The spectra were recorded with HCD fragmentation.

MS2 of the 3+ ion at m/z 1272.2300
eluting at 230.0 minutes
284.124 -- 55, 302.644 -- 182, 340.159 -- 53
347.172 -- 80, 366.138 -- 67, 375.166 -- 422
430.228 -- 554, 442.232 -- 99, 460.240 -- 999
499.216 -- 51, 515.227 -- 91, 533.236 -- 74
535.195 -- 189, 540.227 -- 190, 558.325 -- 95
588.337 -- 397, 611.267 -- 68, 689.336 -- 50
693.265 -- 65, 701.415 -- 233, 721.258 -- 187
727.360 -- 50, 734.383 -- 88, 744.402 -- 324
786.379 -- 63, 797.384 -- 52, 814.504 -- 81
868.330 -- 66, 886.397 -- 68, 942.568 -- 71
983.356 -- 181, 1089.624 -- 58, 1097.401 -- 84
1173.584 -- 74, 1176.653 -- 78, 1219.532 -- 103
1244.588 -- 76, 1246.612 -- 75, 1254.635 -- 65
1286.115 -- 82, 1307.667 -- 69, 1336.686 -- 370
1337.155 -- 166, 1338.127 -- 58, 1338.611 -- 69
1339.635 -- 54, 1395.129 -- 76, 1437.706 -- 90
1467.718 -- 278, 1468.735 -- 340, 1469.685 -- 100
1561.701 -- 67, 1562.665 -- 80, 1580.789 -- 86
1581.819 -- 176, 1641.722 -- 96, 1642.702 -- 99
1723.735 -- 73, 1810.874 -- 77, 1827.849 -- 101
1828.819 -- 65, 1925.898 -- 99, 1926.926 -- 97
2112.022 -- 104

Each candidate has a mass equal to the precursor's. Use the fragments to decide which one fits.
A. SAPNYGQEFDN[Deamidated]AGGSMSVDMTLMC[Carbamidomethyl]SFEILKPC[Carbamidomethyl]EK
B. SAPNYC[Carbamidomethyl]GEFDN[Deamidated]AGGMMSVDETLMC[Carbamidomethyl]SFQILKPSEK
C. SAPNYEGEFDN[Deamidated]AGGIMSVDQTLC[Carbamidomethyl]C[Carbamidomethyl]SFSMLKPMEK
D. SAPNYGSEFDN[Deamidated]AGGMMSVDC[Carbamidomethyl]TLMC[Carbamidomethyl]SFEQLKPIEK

Option B, SAPNYC[Carbamidomethyl]GEFDN[Deamidated]AGGMMSVDETLMC[Carbamidomethyl]SFQILKPSEK. Count the b and y ions that match: 3 for A, 21 for B, 3 for C and 3 for D.

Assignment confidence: high, 90%
Alternative assignments: SAPNYC[Carbamidomethyl]GEFDNAGGMMSVDETLMC[Carbamidomethyl]SFQILKPSEK picked at isotope +1, very low, 5%
Marked peaks for the first candidate:
375.166,internal PNY
442.232,y4-H2O
460.240,y4
515.227,b5-H2O
533.236,b5
535.195,internal PNYC[Carbamidomethyl]
588.337,y5
693.265,b6
701.415,y6
721.258,internal PNYC[Carbamidomethyl]GE
734.383,y12²⁺
814.504,y7
942.568,y8
1089.624,y9
1176.653,y10
1219.532,y32³⁺
1244.588,y22²⁺
1336.686,y11
1395.129,y25²⁺
1467.718,y12
1561.701,y28²⁺
1580.789,y13
1641.722,y29²⁺
1810.874,y15
1828.819,y32²⁺
1925.898,y16
2112.022,y18